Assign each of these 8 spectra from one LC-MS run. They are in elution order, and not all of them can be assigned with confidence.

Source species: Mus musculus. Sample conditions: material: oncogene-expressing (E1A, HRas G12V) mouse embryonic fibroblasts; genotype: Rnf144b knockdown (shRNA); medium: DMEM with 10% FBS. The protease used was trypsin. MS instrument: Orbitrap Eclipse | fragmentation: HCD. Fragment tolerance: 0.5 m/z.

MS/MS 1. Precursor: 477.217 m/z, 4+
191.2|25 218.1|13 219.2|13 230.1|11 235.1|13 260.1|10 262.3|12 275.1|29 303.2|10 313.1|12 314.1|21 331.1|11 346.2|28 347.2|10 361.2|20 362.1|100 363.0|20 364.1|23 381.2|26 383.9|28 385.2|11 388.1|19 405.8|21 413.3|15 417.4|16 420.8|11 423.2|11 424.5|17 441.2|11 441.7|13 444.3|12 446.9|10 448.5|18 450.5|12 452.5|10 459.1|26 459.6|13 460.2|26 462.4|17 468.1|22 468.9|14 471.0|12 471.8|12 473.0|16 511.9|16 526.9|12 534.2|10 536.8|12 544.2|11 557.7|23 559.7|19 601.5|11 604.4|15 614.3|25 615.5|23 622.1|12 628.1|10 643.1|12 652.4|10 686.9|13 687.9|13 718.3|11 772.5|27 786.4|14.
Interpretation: FAGSGNEENRNN(+0.98)AYPHK (about even, 40%); alternatively FAGSGNEENRN(+0.98)NAYPHK (less likely, 30%); alternatively FAGSGNEEN(+0.98)RNNAYPHK (less likely, 30%)
Positional isomers that this scan does not fully resolve.
Fragment assignments, taking the likeliest candidate:
219.2: b2
381.2: y3
534.2: b6
544.2: y4
686.9: y11++
772.5: y13++

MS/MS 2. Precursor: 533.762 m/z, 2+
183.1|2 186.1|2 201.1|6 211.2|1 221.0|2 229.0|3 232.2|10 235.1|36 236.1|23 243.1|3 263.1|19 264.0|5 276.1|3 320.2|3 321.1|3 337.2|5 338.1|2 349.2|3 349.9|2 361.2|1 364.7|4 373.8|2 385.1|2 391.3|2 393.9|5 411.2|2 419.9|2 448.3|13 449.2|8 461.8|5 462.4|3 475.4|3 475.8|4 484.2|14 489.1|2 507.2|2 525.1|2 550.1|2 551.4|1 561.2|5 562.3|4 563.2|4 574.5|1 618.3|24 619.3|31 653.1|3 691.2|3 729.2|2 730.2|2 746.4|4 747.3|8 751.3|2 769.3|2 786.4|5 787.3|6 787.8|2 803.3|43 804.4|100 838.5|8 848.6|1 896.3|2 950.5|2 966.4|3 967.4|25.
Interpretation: VYGQ(+0.98)GLSEGR (almost certain, 98%)
Explained intensity: 61%
Fragment assignments:
232.2: y2
235.1: a2
263.1: b2
320.2: b3
361.2: y3
448.3: y4
449.2: b4
484.2: y9++
561.2: y5
618.3: y6
619.3: b6
747.3: y7
786.4: y8-H2O
787.3: y8-NH3
804.4: y8
967.4: y9

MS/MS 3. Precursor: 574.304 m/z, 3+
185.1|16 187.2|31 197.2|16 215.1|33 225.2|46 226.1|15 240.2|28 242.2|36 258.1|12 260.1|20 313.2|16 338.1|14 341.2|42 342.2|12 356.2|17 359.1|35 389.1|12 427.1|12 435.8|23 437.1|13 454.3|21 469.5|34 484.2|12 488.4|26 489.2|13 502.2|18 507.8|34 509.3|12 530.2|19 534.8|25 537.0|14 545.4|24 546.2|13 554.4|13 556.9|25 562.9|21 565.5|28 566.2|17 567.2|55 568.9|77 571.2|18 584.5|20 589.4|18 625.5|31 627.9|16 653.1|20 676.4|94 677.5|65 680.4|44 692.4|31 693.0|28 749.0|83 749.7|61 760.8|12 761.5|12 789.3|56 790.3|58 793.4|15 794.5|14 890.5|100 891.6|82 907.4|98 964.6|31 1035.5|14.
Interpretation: SLDTHVTNN(+0.98)LHSIIR (less likely, 35%); alternatively SLDTHVTN(+0.98)NLHSIIR (less likely, 30%); alternatively another sequence or form (less likely, 35%)
Positional isomers that this scan does not fully resolve.
Fragment assignments, taking the likeliest candidate:
313.2: y5++
427.1: y7++
435.8: y11+++
469.5: y12+++
484.2: y8++
488.4: y4
507.8: y13+++
534.8: y9++
545.4: y14+++
554.4: b5
584.5: y10++
625.5: y5
653.1: y11++
760.8: y13++

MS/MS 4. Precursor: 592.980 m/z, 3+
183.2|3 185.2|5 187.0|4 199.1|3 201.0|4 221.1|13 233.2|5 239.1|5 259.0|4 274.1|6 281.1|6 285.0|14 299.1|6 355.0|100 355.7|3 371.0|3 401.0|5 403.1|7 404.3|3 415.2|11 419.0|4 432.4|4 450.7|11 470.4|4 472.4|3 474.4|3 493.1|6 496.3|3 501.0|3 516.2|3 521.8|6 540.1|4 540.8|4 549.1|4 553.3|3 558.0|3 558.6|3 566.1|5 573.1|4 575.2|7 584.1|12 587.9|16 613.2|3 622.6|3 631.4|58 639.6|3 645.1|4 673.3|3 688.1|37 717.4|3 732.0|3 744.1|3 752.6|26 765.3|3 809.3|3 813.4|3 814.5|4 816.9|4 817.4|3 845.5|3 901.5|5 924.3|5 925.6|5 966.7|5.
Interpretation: SSLISSLEEEVSILN(+0.98)R (more likely than not, 70%); alternatively another sequence or form (less likely, 30%)
Fragment assignments:
401.0: b4
403.1: y3
516.2: y4
575.2: b6
587.9: b11++
631.4: b12++
688.1: b7 or b13++
845.5: y15++

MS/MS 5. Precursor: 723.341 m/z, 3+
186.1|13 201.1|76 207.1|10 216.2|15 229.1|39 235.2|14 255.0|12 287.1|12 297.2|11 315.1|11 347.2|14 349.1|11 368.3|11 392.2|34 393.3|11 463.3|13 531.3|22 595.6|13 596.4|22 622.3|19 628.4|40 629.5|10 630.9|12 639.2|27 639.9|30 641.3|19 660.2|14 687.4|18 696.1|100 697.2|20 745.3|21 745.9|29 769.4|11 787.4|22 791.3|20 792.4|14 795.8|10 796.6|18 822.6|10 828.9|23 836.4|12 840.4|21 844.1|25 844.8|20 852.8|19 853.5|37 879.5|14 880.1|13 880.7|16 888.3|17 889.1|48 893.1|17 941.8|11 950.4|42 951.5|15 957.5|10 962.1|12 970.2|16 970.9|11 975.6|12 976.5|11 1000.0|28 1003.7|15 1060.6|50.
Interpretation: TNQDDSLDSKSSLPTDESVK picked at isotope +2 (almost certain, 98%)
Explained intensity: 10%
Fragment assignments:
216.2: b2
229.1: y2-NH3
639.2: y12++
852.8: b16++
888.3: y8
957.5: y9-H2O
975.6: y9

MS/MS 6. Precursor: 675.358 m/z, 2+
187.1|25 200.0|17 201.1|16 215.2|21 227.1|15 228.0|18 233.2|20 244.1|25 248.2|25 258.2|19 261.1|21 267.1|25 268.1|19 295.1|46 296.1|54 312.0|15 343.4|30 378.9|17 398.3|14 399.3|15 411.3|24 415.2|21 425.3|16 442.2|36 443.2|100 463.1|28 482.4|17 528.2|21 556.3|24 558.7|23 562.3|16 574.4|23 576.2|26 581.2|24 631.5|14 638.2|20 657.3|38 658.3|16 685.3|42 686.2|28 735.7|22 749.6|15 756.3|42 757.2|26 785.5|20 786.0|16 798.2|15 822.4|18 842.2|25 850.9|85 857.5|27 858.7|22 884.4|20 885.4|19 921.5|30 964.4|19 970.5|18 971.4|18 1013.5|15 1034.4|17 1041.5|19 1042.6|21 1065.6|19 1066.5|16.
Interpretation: EKQGSKVQESTK picked at isotope +1 (less likely, 25%); alternatively another sequence or form (more likely than not, 75%)
Fragment assignments:
248.2: y2
258.2: b2
415.2: a4
425.3: b4-H2O
443.2: b4
482.4: y9++

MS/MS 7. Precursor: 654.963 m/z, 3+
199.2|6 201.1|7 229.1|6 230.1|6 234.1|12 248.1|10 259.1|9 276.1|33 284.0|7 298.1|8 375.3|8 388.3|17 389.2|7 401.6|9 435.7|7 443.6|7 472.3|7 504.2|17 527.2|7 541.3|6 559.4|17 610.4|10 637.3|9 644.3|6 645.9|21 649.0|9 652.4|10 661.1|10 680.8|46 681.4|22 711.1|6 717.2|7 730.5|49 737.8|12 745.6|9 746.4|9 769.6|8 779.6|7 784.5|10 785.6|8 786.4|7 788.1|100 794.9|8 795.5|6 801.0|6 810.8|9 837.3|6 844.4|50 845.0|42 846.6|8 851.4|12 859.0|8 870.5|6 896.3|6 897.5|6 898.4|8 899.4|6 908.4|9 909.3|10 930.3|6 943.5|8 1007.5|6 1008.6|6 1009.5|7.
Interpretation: DC(+57.02)IDVGWWEGELN(+0.98)GRR (highly likely, 90%)
Explained intensity: 47%
Fragment assignments:
248.1: a2
276.1: b2
388.3: y3
504.2: b4
559.4: y9++
649.0: prec-H2O+++
652.4: y10++
680.8: y11++
730.5: y12++
745.6: y6
784.5: y7-H2O
788.1: y13++
844.4: y14++
846.6: b7

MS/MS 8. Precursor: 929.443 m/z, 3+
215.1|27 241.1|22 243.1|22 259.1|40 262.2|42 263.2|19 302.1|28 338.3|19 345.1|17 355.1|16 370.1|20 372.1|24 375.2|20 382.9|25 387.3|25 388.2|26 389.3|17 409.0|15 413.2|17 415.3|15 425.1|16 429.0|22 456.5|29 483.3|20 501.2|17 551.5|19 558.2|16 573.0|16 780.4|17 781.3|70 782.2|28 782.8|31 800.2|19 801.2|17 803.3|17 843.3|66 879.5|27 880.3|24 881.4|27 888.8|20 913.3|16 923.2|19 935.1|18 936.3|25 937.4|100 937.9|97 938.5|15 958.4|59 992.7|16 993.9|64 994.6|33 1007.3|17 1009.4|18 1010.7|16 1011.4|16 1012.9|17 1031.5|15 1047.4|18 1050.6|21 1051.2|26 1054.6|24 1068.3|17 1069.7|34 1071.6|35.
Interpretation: GIEEEEILPGFILC(+57.02)DLN(+0.98)NLC(+57.02)HSGR (highly likely, 85%); alternatively another sequence or form (less likely, 15%)
Explained intensity: 24%
Fragment assignments:
215.1: y2-NH3 or b4++
558.2: b5
843.3: y7
937.4: y16++
958.4: y8
993.9: y17++
1010.7: b9
1050.6: y18++
1071.6: y9